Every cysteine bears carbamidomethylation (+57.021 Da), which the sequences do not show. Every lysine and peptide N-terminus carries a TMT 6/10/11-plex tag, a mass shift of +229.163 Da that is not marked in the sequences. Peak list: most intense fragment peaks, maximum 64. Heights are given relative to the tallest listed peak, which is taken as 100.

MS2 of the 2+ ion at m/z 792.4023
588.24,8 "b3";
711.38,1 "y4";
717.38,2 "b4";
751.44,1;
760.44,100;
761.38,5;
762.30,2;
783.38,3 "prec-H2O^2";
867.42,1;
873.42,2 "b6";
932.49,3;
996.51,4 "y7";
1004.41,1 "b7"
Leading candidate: GWDEGVMGM[Oxidation]K (likely, 80%); alternatively GWDEGVM[Oxidation]GMK (long shot, 10%)
The site of the modification is ambiguous.
Protein's organism: Paratrimastix pyriformis
Measured neutral mass: 1582.790 Da

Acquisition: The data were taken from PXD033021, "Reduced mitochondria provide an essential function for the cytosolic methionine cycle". Origin (species): Paratrimastix pyriformis. The sample: material: cells; tmt channels: differential centrifugation subcellular fractions (LOPIT). The protease used was trypsin. For these measurements the instrument was Orbitrap Fusion and fragmentation was done by CID. Expect fragment mass errors of up to 0.5 m/z.